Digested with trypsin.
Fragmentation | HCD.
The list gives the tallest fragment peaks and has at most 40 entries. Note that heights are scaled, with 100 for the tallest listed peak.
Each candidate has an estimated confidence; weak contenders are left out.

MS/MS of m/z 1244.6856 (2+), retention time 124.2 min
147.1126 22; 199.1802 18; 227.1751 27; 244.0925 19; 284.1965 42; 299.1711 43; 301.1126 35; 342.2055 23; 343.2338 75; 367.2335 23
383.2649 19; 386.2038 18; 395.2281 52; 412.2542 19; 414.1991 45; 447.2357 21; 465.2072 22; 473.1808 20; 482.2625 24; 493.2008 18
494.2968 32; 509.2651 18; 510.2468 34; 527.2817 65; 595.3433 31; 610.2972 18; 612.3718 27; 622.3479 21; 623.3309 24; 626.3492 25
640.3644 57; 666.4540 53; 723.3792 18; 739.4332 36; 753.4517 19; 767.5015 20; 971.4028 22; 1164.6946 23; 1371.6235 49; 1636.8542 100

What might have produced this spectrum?
1) LLDQGILVPC(cam)QSPWNTPLLPVK [confident]

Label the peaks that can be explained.
147.1126 → y1 +K
343.2338 → y3 +PV
666.4540 → y6 +PLL
767.5015 → y7 +T
1636.8542 → y14
227.1751 → b2 +LL
342.2055 → b3 +D
527.2817 → b5 +QG
640.3644 → b6 +I
753.4517 → b7 +L
199.1802 → a2
612.3718 → a6
244.0925 → int. DQ
284.1965 → int. GIL
299.1711 → int. QGI
301.1126 → int. DQG
383.2649 → int. GILV
412.2542 → int. QGIL
414.1991 → int. LDQG
473.1808 → int. PC(cam)QS